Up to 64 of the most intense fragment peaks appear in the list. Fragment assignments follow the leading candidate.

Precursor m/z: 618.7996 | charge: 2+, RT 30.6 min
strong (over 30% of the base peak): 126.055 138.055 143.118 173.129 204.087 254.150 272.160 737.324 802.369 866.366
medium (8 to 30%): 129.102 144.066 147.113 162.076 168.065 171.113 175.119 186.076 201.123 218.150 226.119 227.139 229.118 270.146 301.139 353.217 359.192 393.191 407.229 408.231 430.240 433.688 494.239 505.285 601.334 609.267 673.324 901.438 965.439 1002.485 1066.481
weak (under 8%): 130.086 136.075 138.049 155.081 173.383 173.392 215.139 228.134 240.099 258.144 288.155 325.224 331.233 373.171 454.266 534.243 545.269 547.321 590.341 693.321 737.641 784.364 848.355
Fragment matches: y1 +R (175.119), y3 +AM[Oxidation] (393.191), y4 +T (494.239), y5 +D (609.267), y6 +Q (737.324), y7 +E (866.366), y7(2+) (433.688), y8 +V (965.439), y9 +T (1066.481), b2 +GI (171.113), b3 +T (272.160), y4-64 (430.240), y5-64 (545.269), y6-64 (673.324), y7-64 (802.369), y7-18 (848.355), y8-64 (901.438), y9-64 (1002.485), b3-18 (254.150), b4-18 (353.217), a2 (143.118)
Candidate peptides:
  GITVEQDTAM[Oxidation]R (confidence 0.99)
Precursor error: +2.5 ppm
Bonds covered: 8 of 10
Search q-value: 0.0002

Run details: Recorded for this sample: organism: human gut microbiota; material: fecal microbes (stool). The digestion used trypsin. Recorded with HCD fragmentation (instrument: Orbitrap Fusion).